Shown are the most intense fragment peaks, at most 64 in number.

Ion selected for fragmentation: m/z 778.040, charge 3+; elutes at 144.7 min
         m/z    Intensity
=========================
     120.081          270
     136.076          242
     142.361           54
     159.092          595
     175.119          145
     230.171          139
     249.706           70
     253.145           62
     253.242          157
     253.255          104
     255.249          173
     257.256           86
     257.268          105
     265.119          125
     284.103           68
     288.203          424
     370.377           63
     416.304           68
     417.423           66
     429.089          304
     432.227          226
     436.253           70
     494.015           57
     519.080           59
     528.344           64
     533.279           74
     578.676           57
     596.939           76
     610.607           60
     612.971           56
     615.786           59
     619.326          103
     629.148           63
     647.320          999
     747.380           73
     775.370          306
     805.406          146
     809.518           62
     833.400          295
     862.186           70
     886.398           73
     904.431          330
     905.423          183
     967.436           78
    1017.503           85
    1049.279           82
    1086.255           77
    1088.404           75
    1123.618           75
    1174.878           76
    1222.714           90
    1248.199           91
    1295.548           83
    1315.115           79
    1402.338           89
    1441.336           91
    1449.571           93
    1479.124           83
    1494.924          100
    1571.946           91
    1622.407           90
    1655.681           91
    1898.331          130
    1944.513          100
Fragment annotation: 175.12 y1 +R, 288.20 y2 +I, 775.37 y7, 432.23 b2 +(+229.16)-SD, 533.28 b3 +T, 647.32 b4 +N, 833.40 b5 +W, 904.43 b6 +A, 886.40 y8-H2O, 619.33 a4, 805.41 a5, 265.12 internal TY, 120.08 immonium F, 136.08 immonium Y, 159.09 immonium W, 230.17 tag ion
First choice: (+229.16)-SDTNWALFTYEGNSNDIR, near certain
Chemical formula: C99[13C]4H151N26[15N]O35
Matched intensity: 51%
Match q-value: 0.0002
From protein: Drebrin-like b (A0A3Q2EGE7)
Position in protein: 24-41
Taxon: Cyprinodon variegatus
Precursor neutral mass: 2331.098 Da
Stretches of unproven order: S1-D2, L7-E11, G12-D16

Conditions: Origin (species): Cyprinodon variegatus. Sample details: run type: fraction series; material: liver; sex: male; TMT mix: 5 ethinyl estradiol 100 ng/L pools and 5 solvent control (DMSO) pools; time: 7 days exposure. Enzyme: trypsin. Analysis was carried out on LTQ Orbitrap Elite.